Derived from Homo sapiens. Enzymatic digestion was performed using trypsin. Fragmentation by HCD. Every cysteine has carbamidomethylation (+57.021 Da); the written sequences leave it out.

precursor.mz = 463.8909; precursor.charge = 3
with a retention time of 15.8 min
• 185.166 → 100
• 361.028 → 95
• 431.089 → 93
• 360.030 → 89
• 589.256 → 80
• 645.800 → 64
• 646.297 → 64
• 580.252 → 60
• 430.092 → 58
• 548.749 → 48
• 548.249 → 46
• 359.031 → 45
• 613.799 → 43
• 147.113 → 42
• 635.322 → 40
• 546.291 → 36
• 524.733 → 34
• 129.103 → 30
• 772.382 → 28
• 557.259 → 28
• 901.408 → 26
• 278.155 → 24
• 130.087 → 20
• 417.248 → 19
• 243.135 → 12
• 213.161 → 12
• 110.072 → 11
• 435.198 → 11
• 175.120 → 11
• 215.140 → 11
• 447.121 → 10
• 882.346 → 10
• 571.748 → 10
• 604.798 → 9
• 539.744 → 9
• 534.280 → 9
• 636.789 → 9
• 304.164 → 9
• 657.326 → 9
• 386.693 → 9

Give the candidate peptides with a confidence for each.
VLEM(ox)EHTQQMK [confident, 99%]

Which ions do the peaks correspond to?
147.113 y1 | 278.155 y2 | 534.280 y4 | 635.322 y5 | 772.382 y6 | 386.693 y6^2 | 524.733 y8^2 | 589.256 y9^2 | 645.800 y10^2 | 213.161 b2 | 129.103 y1-H2O | 130.087 y1-NH3 | 557.259 y9-CH4SO^2 | 580.252 y9-H2O^2 | 613.799 y10-CH4SO^2 | 636.789 y10-H2O^2 | 548.249 b9-NH3^2 | 185.166 a2 | 215.140 internal LE-CO | 243.135 internal LE | 110.072 imm H | 548.749 b9-NH3^2 iso1 | 646.297 y10^2 iso1

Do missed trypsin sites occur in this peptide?
There are none.

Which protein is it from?
Dysbindin (DTNBP1, Q96EV8), residues 181 to 191.

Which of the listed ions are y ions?
y1, y2, y4, y5, y6, y8, y9 and y10.